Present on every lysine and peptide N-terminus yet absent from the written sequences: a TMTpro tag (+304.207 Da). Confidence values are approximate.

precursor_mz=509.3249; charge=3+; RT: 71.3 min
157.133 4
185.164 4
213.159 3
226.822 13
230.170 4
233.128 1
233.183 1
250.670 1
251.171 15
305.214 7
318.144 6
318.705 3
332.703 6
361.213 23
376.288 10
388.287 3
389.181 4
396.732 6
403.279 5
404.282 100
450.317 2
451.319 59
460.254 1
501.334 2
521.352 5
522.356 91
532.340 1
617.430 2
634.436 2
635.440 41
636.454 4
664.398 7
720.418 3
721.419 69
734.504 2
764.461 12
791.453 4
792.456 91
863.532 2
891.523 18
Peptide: VPYGAVLAK
P(correct): 99%
Modifications: only the fixed ones
Formula: C60[13C]14H122N12[15N]4O17
Mass error: +0.2 ppm
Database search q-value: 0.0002
Precursor neutral mass: 1524.953 Da
Fragment matches: {"451.319": "y(1)", "522.356": "y(2)", "635.440": "y(3)", "734.504": "y(4)", "403.279": "y(5) 2+", "404.282": "b(1)", "501.334": "b(2)", "664.398": "b(3)", "721.419": "b(4)", "792.456": "b(5)", "891.523": "b(6)", "617.430": "y(3)-H2O", "376.288": "a(1)", "764.461": "a(5)", "863.532": "a(6)", "185.164": "VL-CO internal", "213.159": "VL internal", "318.144": "PYG internal", "389.181": "PYGA internal", "305.214": "tag ion"}

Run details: Digestion was done with trypsin. The spectra were recorded on Orbitrap Fusion Lumos.